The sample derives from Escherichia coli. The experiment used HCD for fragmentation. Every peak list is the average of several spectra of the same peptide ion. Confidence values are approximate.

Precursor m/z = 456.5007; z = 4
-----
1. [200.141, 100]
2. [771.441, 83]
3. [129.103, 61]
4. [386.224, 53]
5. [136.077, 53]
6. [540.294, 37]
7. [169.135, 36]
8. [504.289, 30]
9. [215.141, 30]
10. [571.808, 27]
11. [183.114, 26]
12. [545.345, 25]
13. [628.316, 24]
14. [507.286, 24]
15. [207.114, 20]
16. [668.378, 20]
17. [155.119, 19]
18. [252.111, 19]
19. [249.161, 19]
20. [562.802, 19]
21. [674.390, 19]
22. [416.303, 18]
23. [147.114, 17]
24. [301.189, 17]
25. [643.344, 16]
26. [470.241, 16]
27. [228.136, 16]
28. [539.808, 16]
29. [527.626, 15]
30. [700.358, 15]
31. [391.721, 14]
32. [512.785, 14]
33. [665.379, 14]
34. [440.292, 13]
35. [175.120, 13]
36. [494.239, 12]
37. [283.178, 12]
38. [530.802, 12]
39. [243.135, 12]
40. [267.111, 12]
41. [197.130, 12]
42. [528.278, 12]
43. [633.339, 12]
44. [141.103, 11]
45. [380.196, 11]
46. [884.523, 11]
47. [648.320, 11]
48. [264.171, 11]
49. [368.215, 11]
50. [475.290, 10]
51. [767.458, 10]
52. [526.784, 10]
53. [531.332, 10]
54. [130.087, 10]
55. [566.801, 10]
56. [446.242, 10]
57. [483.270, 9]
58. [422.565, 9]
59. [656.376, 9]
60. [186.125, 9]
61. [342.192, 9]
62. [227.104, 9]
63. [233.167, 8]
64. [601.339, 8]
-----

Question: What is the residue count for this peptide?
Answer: Peptide length = 15 residues.

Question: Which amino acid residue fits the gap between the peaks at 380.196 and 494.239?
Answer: Delta = 114.043; match: asparagine (N) (residue mass 114.043).

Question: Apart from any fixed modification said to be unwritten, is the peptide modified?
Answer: Negative.

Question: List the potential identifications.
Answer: LEHNPGKYIPEELRK, secure, 99%

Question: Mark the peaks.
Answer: 129.103 y1-H2O, 130.087 y1-NH3, 136.077 imm(Y), 147.114 y1, 186.125 internal GK, 200.141 y3-NH3++, 215.141 a2, 227.104 internal PE, 243.135 b2, 252.111 internal HN, 264.171 y4-H2O++, 267.111 internal EH, 283.178 internal PGK, 380.196 b3, 386.224 y6++, 416.303 y3, 446.242 internal PGKY, 470.241 b8++, 494.239 b4, 526.784 b9++, 527.626 y13+++, 528.278 internal EELR, 545.345 y4, 566.801 b10-NH3++, 648.320 b6, 656.376 y5-H2O, 665.379 y11++, 674.390 y5, 771.441 y6, 884.523 y7

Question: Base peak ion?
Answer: Assignment for m/z 200.141: y3-NH3++, i.e. the last 3 residues (LRK), charge 2+ after loss of ammonia.

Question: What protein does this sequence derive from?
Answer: Fumarate hydratase class I, aerobic (fumA, P0AC33), residues 338 to 352.

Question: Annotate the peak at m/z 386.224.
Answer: m/z: 386.224 | Ion: y6++ | Description: the last 6 residues (PEELRK), charge 2+